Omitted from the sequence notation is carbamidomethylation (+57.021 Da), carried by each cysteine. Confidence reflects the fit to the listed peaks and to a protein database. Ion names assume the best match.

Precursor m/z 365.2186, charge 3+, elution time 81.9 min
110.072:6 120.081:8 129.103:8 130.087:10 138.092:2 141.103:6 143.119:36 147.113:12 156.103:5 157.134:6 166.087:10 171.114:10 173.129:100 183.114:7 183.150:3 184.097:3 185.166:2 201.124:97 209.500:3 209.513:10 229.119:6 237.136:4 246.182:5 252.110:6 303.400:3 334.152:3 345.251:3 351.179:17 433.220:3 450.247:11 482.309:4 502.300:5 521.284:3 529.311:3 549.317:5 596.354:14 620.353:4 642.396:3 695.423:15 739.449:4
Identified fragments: 147.11 = y1 | 246.18 = y2 | 345.25 = y3 | 173.13 = y3(2+) | 482.31 = y4 | 596.35 = y5 | 695.42 = y6 | 229.12 = b2 | 129.10 = y1-H2O | 130.09 = y1-NH3 | 201.12 = a2 | 143.12 = int(LG-CO) | 171.11 = int(LG) | 237.14 = int(HV) | 252.11 = int(NH) | 351.18 = int(VNH) | 450.25 = int(VNHV) | 110.07 = H immonium
Best match: DLGLVNHVVK
P(correct): 99%
Elemental formula: C49H84N14O14; Theoretical neutral mass: 1092.6291 Da; Precursor error: +4.4 ppm; Bonds covered: 7 of 9; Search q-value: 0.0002; Protein's organism: Drosophila melanogaster; Observed mass: 1092.634 Da

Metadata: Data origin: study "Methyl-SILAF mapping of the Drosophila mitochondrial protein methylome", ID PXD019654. The sample is from Drosophila melanogaster. Digested with trypsin. Note that fragmentation was by HCD.